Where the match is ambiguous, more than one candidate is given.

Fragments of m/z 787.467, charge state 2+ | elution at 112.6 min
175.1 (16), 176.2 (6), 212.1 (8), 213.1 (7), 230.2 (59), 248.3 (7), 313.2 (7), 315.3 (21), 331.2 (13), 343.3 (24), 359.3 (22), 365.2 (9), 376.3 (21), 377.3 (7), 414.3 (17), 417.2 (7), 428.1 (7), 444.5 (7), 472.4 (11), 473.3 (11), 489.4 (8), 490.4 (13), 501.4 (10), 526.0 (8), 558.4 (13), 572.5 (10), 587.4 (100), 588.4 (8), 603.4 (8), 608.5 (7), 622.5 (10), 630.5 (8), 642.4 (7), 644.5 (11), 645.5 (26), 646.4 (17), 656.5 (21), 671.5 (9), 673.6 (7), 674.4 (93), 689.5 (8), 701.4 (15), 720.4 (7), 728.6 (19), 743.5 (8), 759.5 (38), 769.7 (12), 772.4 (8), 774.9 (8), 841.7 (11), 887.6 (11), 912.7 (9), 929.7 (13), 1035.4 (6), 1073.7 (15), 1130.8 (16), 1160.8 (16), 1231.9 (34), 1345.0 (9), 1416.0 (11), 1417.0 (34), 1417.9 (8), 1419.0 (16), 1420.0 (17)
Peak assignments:
175.1,y(1)
331.2,y(3)
444.5,y(4)
1073.7,y(10)
1160.8,y(11)
1231.9,y(12)
343.3,b(1)
414.3,b(2)
501.4,b(3)
558.4,b(4)
671.5,b(5)
728.6,b(6)
841.7,b(7)
912.7,b(8)
1130.8,b(9)
313.2,y(3)-H2O
644.5,y(5)-H2O
645.5,y(5)-NH3
315.3,a(1)
473.3,a(3)
First choice: [TMT6plex]-IASGLGLAW[Dioxidation]IVGR [probable, 85%]
Modified residues: a TMT 6/10/11-plex tag on the N-terminus and dioxidation on W9
Chemical formula: C69[13C]4H121N18[15N]O19
Calculated mass: 1572.9191 Da
Bond coverage: 11 of 12
From protein: Glutathione S-transferase 3, mitochondrial (MGST3, O14880)
Location: 85-97
Taxon: Homo sapiens
Neutral mass: 1572.919 Da
Stretches of unproven order: V11-G12

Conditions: Biological source: Homo sapiens. Peptides were produced with trypsin as the protease. Mass spectrometer: Orbitrap Fusion. Fragmentation method: HCD. Expect fragment mass errors of up to 0.5 m/z.